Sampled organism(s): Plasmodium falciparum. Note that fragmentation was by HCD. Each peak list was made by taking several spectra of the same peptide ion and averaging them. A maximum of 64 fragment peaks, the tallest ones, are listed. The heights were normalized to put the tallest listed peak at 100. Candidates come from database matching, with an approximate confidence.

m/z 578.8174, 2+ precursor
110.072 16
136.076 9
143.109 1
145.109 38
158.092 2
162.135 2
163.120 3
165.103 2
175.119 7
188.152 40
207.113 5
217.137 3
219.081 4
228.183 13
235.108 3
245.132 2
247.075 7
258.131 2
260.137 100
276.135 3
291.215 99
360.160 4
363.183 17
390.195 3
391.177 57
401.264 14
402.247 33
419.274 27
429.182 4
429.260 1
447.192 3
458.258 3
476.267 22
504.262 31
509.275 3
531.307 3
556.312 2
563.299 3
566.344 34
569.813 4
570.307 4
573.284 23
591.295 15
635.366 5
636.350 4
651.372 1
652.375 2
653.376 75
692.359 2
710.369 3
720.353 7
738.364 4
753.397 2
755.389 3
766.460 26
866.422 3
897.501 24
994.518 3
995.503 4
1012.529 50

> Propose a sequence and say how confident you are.
1. (itraq4)-DMLSFQK(itraq4) [99%]

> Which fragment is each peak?
145.109 intact tag | 207.113 internal-SF-CO | 217.137 internal-ML-CO | 235.108 internal-SF | 245.132 internal-ML | 260.137 b(1) | 276.135 internal-FQ | 291.215 y(1) | 363.183 a(2) | 391.177 b(2) | 401.264 y(2)-H2O | 402.247 y(2)-NH3 | 419.274 y(2) | 476.267 a(3) | 504.262 b(3) | 563.299 a(4) | 566.344 y(3) | 569.813 p-H2O^2+ | 570.307 p-NH3^2+ | 573.284 b(4)-H2O | 591.295 b(4) | 635.366 y(4)-H2O | 636.350 y(4)-NH3 | 653.376 y(4) | 710.369 a(5) | 720.353 b(5)-H2O | 738.364 b(5) | 766.460 y(5) | 866.422 b(6) | 897.501 y(6)

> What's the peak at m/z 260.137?
It is b(1) at m/z 260.137: the first residue (D), charge 1+.

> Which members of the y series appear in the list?
y1, y2, y3, y4, y5 and y6.

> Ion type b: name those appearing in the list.
b1, b2, b3, b4, b5 and b6.